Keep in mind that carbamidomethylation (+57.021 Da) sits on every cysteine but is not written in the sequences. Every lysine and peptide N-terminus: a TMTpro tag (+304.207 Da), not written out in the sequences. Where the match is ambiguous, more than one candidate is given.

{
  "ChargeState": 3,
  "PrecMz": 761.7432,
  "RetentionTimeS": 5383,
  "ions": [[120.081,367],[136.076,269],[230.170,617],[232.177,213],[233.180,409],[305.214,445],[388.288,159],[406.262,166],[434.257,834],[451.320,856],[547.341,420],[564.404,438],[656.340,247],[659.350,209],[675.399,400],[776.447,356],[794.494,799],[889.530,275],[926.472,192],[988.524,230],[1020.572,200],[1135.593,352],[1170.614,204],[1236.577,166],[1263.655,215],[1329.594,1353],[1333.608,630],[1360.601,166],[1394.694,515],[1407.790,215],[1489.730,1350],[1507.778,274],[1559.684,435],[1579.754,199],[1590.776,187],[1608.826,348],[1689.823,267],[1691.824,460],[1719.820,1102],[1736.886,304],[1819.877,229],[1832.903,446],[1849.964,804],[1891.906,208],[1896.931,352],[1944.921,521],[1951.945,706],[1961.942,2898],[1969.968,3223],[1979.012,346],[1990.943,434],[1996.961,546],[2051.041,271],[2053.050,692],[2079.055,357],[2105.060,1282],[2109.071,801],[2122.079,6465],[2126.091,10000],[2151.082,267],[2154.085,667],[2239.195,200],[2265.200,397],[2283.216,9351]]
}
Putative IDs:
1. EIQTLMQFGDTEIK with a sodium ion in place of a proton (+21.982 Da) (unlocalised) (confidence 0.90)
Protein: Heat shock 70 kDa protein 12A (Hspa12a, A0A8I6A691)
Location: 657-670
Neutral mass: 2282.208 Da
Assignments:
  120.081 immonium F
  305.214 whole tag
  406.262 a_1
  434.257 b_1
  451.320 y_1
  547.341 b_2
  564.404 y_2
  675.399 b_3
  776.447 b_4
  794.494 y_4
  889.530 b_5
  988.524 y_6
  1020.572 b_6
  1135.593 y_7
  1263.655 y_8
  1394.694 y_9
  1489.730 b_10
  1507.778 y_10
  1590.776 b_11
  1608.826 y_11
  1691.824 a_12
  1719.820 b_12
  1736.886 y_12
  1832.903 b_13
  1849.964 y_13
  2283.216 p

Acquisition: Sample species: Rattus norvegicus. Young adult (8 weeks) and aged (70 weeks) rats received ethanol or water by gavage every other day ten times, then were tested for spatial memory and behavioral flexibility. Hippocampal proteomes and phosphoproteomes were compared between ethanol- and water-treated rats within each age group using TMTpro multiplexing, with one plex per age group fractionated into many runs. Protease used: trypsin. The mass spectrometer used for acquisition was Q Exactive HF.